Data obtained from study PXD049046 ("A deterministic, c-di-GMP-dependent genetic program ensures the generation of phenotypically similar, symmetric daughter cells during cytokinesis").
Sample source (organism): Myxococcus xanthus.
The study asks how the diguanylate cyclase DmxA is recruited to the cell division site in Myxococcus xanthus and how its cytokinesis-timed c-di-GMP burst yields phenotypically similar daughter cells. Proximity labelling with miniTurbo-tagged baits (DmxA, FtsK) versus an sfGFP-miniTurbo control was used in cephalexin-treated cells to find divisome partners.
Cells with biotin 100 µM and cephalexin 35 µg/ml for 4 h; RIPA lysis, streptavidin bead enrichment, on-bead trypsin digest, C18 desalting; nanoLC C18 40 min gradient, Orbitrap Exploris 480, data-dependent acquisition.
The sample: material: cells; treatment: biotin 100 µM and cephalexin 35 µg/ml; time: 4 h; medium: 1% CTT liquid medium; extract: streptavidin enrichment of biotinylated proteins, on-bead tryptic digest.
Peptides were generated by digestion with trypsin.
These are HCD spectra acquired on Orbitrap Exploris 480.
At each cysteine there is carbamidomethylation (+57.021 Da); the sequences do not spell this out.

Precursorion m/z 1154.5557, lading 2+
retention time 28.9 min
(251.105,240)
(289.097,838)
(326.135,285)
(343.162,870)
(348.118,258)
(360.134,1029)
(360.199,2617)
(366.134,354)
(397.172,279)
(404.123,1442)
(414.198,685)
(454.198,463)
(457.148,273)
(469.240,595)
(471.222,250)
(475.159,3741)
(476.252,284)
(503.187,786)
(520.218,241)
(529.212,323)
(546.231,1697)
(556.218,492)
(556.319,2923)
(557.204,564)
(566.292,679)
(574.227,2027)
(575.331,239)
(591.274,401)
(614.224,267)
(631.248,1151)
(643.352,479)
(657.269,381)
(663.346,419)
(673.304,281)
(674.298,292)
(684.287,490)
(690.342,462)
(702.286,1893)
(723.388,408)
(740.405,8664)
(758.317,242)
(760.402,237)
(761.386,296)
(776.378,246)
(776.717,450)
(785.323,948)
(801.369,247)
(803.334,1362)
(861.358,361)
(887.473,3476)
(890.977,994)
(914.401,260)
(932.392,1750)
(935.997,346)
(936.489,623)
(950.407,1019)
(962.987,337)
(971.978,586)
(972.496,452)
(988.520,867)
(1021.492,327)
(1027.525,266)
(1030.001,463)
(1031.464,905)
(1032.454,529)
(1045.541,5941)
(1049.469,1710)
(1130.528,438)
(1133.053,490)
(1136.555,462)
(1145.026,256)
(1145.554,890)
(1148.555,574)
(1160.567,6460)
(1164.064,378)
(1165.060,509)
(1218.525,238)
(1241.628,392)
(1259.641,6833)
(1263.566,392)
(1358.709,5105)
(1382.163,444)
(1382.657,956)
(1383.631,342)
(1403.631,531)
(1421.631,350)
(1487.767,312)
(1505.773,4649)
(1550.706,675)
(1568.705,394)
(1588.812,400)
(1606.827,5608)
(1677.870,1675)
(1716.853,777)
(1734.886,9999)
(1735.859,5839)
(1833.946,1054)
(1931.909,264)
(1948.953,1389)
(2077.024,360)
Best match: ACQDVGATFVVDGTFPSPVGQR
Probability: 0.99
Alternative assignments: none
PTMs: only the fixed ones
Formula: C100H154N28O33S
Theoretical neutral mass: 2307.0954 Da
Share of listed intensity explained: 80%
Bond coverage: 17 of 21
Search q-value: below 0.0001
Observed mass: 2307.097 Da
Order taken from the database: A1-C2, P18-V19, G20-R22
Annotation:
mz,ion
1734.886,y17
740.405,y7
1259.641,y12
1160.567,y11
1045.541,y10
1606.827,y15
1358.709,y13
1505.773,y14
475.159,b4
887.473,y8
556.319,y5
360.199,y3
574.227,b5
702.286,b7
932.392,b9-18
1049.469,b10
546.231,a5
1677.870,y16
404.123,int(CQD)
1948.953,y19
803.334,b8
631.248,b6
1833.946,y18
360.134,b3
950.407,b9
785.323,b8-18
1031.464,b10-18
1145.554,prec-18^2
343.162,int(QDV)
988.520,y9
289.097,int(CQ)
503.187,int(CQDV)
1716.853,y17-18
566.292,int(PSPVGQ)
1550.706,b15-18
557.204,b5-17
1403.631,b14-18
1032.454,b10-17
556.218,b5-18
643.352,y6
1130.528,b11-18
1588.812,y15-18
1568.705,b15
1241.628,y12-18
1263.566,b12
2077.024,y20
1421.631,b14
1487.767,y14-18
457.148,b4-18
614.224,b6-17
1027.525,y10-18